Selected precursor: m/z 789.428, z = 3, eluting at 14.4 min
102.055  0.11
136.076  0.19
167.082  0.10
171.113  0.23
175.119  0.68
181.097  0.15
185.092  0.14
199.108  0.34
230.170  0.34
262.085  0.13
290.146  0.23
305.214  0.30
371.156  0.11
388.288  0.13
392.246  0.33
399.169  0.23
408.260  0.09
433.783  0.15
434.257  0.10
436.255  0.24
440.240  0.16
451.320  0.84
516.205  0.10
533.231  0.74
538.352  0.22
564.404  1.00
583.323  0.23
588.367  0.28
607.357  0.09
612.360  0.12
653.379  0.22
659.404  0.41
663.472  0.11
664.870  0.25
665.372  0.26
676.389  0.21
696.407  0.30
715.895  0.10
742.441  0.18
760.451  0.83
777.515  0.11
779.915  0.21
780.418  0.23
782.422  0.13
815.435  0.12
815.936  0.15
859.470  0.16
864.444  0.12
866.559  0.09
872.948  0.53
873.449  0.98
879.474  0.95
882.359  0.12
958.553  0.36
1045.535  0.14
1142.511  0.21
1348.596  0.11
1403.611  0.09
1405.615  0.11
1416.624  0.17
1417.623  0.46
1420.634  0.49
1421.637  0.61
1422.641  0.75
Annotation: 879.474 y5; 451.320 y1; 760.451 b5; 659.404 b4; 958.553 b7; 392.246 b1; 305.214 tag ion; 588.367 b3; 653.379 y3; 538.352 y2; 742.441 b5-H2O; 440.240 y5++; 782.422 y4; 102.055 E immonium
Potential peptides: {"(tmtpro)-SPVATPTPTMSLPEDSK(tmtpro)": 0.99}
Modified residues: a TMTpro tag on the N-terminus and a TMTpro tag on K17
Molecular formula: C91[13C]14H174N20[15N]4O34S
Calculated mass: 2365.2696 Da
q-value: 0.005
Source protein: Lipopolysaccharide-binding protein (Lbp, Q61805)
Protein positions: 258-274

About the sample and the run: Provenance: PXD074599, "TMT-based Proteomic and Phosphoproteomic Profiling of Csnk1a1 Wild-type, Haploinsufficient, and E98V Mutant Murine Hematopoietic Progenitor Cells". The sample is from Mus musculus. The study profiles the proteome and phosphoproteome of murine hematopoietic progenitor cells carrying different Csnk1a1 genotypes: wild type, heterozygous floxed, Cre-excised haploinsufficient (modelling del(5q) MDS) and the E98V point mutant. All genotypes were multiplexed with TMTpro 16-plex labelling, and the pooled peptides were high-pH fractionated, with phosphopeptides enriched for the phosphoproteome. Sample conditions: material: hematopoietic progenitor cells; extract: total proteome; mixed genotypes: Csnk1a1 wild type, heterozygous floxed, haploinsufficient, E98V mutant; fraction: 28. The sample was digested using trypsin. Tandem mass spectra were obtained on Orbitrap Exploris 480 by means of HCD fragmentation.